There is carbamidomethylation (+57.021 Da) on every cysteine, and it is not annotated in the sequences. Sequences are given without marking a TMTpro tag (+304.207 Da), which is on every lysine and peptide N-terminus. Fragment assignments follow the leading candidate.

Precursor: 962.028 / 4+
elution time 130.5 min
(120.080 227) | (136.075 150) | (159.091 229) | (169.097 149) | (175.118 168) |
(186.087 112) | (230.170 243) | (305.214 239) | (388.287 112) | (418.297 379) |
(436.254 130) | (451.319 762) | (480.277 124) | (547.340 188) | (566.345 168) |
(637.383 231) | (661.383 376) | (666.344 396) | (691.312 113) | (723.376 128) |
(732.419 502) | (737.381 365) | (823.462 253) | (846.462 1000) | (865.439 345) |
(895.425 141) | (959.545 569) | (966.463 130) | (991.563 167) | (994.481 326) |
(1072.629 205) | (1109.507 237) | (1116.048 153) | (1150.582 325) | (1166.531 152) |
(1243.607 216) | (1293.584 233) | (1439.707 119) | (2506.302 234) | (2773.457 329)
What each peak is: 120.080: immonium F; 159.091: immonium W; 169.097: internal PA; 186.087: internal NA; 305.214: tag ion; 418.297: b(1); 451.319: y(1); 547.340: b(2); 566.345: y(2); 637.383: y(3); 661.383: b(3); 732.419: b(4); 823.462: y(4); 846.462: b(5); 865.439: y(12)-NH3²⁺; 959.545: b(6); 1072.629: b(7); 2506.302: y(16); 2773.457: y(19)
Best match: IENANLIPAVPDDKFQDLLDAVWADK with a sodium ion in place of a proton (+21.982 Da) (unlocalised) 40% or something else 60%

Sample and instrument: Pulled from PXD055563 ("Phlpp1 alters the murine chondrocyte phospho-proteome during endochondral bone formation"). Species: Mus musculus. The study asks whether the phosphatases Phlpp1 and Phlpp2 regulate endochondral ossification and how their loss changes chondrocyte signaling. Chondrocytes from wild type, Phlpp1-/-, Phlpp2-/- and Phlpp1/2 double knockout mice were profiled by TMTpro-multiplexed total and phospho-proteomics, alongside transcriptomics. Recorded for this sample: material: chondrocytes; extract: total protein (unenriched); fraction: 10. The protease used was trypsin. Instrument = Orbitrap Fusion Lumos.